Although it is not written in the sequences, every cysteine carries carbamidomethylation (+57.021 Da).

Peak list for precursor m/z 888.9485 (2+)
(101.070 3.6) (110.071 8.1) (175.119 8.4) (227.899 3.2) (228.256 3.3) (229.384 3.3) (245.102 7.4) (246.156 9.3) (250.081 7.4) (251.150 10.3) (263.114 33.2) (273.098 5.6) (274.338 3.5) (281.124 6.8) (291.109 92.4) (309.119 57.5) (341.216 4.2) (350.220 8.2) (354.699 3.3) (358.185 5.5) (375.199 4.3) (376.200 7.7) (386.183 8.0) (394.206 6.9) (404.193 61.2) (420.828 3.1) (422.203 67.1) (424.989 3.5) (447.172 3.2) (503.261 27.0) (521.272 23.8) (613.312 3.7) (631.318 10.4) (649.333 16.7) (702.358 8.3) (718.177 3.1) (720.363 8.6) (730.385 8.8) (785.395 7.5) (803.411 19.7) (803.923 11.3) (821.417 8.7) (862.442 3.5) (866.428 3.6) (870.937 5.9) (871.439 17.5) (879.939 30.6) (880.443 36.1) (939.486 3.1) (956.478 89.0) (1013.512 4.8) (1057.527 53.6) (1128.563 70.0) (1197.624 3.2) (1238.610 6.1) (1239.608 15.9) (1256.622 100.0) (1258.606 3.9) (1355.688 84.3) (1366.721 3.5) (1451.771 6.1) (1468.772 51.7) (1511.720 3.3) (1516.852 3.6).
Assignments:
| m/z | ion |
|---|---|
| 175.119 | y1 +R |
| 246.156 | y2 +A |
| 375.199 | y3 +E |
| 503.261 | y4 +Q |
| 730.385 | y6 +NL |
| 956.478 | y8 +PE |
| 1057.527 | y9 +T |
| 1128.563 | y10 +A |
| 1256.622 | y11 +Q |
| 1355.688 | y12 +V |
| 1468.772 | y13 +L |
| 309.119 | b2 +[Acetyl]-EH |
| 422.203 | b3 +L |
| 521.272 | b4 +V |
| 649.333 | b5 +Q |
| 720.363 | b6 +A |
| 821.417 | b7 +T |
| 1238.610 | y11-18 |
| 1239.608 | y11-17 |
| 291.109 | b2-18 |
| 404.193 | b3-18 |
| 631.318 | b5-18 |
| 702.358 | b6-18 |
| 281.124 | a2 |
| 394.206 | a3 |
| 879.939 | precursor-18^2 |
| 880.443 | precursor-17^2 |
| 251.150 | int HL |
| 341.216 | int LVQ |
| 350.220 | int HLV |
| 101.070 | imm. Q |
| 110.071 | imm. H |
Hits:
* [Acetyl]-EHLVQATPENLQEAR	99%
Calculated mass: 1775.8802 Da
Bonds covered: 11 of 14
Protein: Inter-alpha-trypsin inhibitor heavy chain H3 (ITIH3, Q06033)
Taxon: Homo sapiens
Neutral mass: 1775.882 Da
Residues the ladder does not order: E1-H2, P8-E9, N10-L11

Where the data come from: Organism: Homo sapiens. Peptides were generated by digestion with trypsin. The method of fragmentation was HCD.